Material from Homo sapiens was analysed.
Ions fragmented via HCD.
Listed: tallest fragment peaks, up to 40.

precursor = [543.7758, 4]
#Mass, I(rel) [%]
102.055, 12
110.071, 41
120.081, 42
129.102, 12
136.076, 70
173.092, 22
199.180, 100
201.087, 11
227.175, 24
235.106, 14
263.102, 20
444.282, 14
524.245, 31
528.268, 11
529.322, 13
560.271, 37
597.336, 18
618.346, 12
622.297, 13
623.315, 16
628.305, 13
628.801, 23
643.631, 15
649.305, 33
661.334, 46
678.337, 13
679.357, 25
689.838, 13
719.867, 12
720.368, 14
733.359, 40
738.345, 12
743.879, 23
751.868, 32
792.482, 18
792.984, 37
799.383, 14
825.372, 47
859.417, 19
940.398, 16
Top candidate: LLGGNSQFVHPSHHPEIM(ox)R
Chance of being right: 90%
Lower-ranked matches: none in contention
Mods: oxidation on M18
Formula: C95H146N30O27S
Monoisotopic mass: 2171.0694 Da
Intensity explained: 47%
Protein's organism: Homo sapiens
Observed mass: 2171.074 Da
Residues the ladder does not order: G3-N5, S6-Q7, P11-H14, P15-R19
Annotation: Imm-E at 102.055 | Imm-H at 110.071 | Imm-F at 120.081 | a_2 at 199.180 | b_2 at 227.175 | y_9(2+) at 560.271 | y_5-CH4SO at 597.336 | y_10(2+) at 628.801 | y_17(3+) at 649.305 | y_5 at 661.334 | y_11(2+) at 678.337 | y_12-CH4SO(2+) at 719.867 | y_12-CH4SO(2+) 13C at 720.368 | y_12(2+) at 751.868 | y_14(2+) at 859.417